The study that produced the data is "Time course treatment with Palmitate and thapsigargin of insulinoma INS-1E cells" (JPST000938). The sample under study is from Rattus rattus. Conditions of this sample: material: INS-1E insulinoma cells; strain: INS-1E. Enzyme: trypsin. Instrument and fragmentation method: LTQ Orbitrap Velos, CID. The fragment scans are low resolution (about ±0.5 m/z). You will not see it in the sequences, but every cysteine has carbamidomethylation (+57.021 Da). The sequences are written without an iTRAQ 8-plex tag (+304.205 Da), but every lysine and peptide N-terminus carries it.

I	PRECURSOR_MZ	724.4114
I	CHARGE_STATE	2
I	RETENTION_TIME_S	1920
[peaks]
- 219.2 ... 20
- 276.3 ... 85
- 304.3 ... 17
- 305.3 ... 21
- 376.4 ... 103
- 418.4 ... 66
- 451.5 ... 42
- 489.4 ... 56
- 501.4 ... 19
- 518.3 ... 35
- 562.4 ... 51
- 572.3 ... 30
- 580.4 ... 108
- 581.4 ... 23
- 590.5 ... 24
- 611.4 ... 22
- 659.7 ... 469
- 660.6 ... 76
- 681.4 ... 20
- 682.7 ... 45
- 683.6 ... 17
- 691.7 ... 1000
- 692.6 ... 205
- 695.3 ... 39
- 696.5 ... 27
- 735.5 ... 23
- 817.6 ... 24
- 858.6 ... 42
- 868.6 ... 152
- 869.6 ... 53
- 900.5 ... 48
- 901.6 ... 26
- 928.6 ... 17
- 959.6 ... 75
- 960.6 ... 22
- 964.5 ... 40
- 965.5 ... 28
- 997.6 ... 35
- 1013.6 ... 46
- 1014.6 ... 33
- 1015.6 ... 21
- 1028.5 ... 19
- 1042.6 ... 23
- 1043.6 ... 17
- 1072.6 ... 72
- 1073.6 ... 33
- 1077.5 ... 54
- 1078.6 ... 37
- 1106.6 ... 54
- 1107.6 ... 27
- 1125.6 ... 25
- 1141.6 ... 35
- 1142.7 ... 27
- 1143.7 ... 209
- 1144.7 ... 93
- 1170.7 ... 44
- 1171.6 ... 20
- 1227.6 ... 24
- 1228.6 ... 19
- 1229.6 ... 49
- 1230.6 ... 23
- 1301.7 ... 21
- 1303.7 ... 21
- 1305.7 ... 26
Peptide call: ALTYDEK
Estimated confidence: strong
Chemical formula: C51[13C]14H106N14[15N]2O20; Theoretical neutral mass: 1446.8180 Da; Matched intensity: 20%; Backbone bonds with an ion: 5 of 6; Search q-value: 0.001; Observed mass: 1446.808 Da; Order not shown by the fragments: Y4-D5
Peak labels:
ion	m/z
b1+	376.4
y1+	451.5
b2+	489.4
y2+	580.4
y2+ iso1	581.4
b3+	590.5
b4-H2O+	735.5
y4+	858.6
b5+	868.6
b5+ iso1	869.6
y5+	959.6
y5+ iso1	960.6
b6+	997.6
y6+	1072.6
y6+ iso1	1073.6